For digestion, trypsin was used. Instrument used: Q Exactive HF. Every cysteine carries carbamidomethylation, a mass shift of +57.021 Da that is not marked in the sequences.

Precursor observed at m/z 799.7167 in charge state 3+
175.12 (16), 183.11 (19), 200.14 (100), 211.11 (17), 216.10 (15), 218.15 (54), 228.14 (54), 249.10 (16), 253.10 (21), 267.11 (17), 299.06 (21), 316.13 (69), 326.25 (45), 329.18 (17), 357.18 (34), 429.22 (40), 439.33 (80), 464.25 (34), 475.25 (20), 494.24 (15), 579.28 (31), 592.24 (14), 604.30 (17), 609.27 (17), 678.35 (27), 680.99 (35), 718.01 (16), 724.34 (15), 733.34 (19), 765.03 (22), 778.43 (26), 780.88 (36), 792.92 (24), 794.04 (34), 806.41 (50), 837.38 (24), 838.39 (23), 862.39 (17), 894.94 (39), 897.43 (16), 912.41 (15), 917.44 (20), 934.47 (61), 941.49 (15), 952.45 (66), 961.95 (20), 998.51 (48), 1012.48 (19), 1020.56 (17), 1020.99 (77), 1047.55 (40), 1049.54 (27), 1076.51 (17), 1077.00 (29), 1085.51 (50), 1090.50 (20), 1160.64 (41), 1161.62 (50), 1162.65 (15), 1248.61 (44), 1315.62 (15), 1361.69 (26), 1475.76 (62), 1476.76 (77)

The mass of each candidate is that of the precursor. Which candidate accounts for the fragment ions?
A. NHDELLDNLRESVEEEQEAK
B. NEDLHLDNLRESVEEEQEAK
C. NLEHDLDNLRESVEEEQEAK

C (NLEHDLDNLRESVEEEQEAK). The b and y ion matches total 13 for A, 13 for B and 19 for C.

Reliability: 0.99
Peak labels: 200.14 is a2, 211.11 is b2-NH3, 218.15 is y2, 228.14 is b2, 249.10 is EH-H2O internal, 253.10 is HD internal, 267.11 is EH internal, 329.18 is a3, 357.18 is b3, 475.25 is y4, 494.24 is b4, 592.24 is b5-NH3, 604.30 is y5, 609.27 is b5, 680.99 is y17+++, 733.34 is y6, 780.88 is y13++, 794.04 is precursor-NH3+++, 837.38 is b7, 838.39 is y14++, 862.39 is y7, 894.94 is y15++, 897.43 is b15++, 952.45 is y16++, 961.95 is b16++, 1012.48 is y17-NH3++, 1020.99 is y17++, 1076.51 is y18-H2O++, 1077.00 is y18-NH3++, 1085.51 is y18++, 1090.50 is b18++, 1315.62 is y11-H2O